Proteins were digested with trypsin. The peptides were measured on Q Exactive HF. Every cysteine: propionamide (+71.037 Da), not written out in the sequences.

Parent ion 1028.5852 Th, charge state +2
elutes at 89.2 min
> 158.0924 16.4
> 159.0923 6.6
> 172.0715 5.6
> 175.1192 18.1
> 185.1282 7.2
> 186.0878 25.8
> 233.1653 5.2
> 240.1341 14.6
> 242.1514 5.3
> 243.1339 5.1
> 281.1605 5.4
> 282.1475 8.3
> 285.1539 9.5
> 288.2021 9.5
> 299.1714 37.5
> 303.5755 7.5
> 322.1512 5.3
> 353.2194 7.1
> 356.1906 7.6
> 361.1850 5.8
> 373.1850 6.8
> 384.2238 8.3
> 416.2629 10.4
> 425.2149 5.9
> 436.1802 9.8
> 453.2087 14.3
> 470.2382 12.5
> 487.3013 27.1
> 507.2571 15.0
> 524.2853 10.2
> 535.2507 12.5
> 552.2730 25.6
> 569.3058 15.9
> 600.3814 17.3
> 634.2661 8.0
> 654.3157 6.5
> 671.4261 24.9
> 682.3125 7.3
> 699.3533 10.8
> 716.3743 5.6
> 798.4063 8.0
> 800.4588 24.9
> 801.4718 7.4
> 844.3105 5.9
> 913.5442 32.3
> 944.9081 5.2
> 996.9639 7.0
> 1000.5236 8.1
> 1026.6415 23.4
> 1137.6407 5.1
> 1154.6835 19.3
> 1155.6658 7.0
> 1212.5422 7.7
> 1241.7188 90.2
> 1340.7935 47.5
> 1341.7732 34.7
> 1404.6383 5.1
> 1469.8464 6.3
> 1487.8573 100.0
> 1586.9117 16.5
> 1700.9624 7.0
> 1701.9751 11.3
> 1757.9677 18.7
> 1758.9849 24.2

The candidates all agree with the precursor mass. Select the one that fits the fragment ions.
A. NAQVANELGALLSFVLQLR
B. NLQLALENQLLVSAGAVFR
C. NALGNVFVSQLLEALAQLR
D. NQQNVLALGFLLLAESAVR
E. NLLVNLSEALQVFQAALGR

The answer is C. Ion types: b and y; matched: 4 for A, 4 for B, 22 for C, 1 for D and 3 for E.

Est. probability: 0.99
Explained peaks: 1487.8573 -> y13 | 1241.7188 -> y11 | 1340.7935 -> y12 | 299.1714 -> b3 | 913.5442 -> y8 | 487.3013 -> y4 | 186.0878 -> b2 | 552.2730 -> b6-NH3 | 671.4261 -> y6 | 800.4588 -> y7 | 1758.9849 -> y16 iso1 | 1026.6415 -> y9 | 1154.6835 -> y10 | 1757.9677 -> y16 | 175.1192 -> y1 | 600.3814 -> y5 | 1586.9117 -> y14 | 158.0924 -> a2 | 569.3058 -> b6 | 453.2087 -> b5-NH3 | 470.2382 -> b5 | 1701.9751 -> y15 iso1 | 699.3533 -> b7-NH3 | 416.2629 -> y3 | 285.1539 -> LGN internal | 288.2021 -> y2 | 282.1475 -> b3-NH3 | 384.2238 -> LGNV internal | 798.4063 -> b8-NH3 | 356.1906 -> b4 | 185.1282 -> AL internal | 1700.9624 -> y15 | 1469.8464 -> y13-H2O | 361.1850 -> NVF internal | 716.3743 -> b7 | 172.0715 -> GN internal | 281.1605 -> b3-H2O | 242.1514 -> QL internal | 243.1339 -> LE internal | 1137.6407 -> y10-NH3